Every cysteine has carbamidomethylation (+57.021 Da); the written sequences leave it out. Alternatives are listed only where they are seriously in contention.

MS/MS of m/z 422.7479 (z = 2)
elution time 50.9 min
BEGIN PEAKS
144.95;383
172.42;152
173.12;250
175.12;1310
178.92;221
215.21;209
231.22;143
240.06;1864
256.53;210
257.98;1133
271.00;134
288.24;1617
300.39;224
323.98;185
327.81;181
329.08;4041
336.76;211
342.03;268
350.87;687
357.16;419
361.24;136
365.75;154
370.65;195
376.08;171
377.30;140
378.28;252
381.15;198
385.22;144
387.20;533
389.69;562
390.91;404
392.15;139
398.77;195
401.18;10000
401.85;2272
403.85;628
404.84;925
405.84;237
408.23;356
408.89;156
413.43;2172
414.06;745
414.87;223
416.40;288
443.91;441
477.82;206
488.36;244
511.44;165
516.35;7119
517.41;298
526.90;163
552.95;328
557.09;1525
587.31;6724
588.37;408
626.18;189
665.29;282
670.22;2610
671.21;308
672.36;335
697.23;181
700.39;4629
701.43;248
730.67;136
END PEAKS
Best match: (+43.01)-TIADIIR
Probability correct: 0.90
Modifications: carbamylation on the N-terminus
Monoisotopic mass: 843.4814 Da
Error: -0.2 ppm
Backbone bonds with an ion: 6 of 6
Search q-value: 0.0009
Residues the ladder does not order: none
Assigned peaks:
- y3, 401.18
- y4, 516.35
- y5, 587.31
- y6, 700.39
- b3, 329.08
- b6, 670.22
- precursor-H2O^2+, 413.43
- b2-H2O, 240.06
- y2, 288.24
- b5, 557.09
- y1, 175.12
- b2, 257.98
- y5 isotope, 588.37
- b1, 144.95
- b6 isotope, 671.21
- y4 isotope, 517.41
- y6 isotope, 701.43

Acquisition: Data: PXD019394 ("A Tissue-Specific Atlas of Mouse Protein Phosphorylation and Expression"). Material from Mus musculus was analysed. Conditions of this sample: run type: fraction series; material: testis; extract: phosphopeptides, SCX-IMAC enrichment; fraction: 3. The proteins were cleaved with trypsin. Fragment spectra were generated by CID and measured on LTQ Orbitrap. MS2 resolution: low (0.5 m/z tolerance).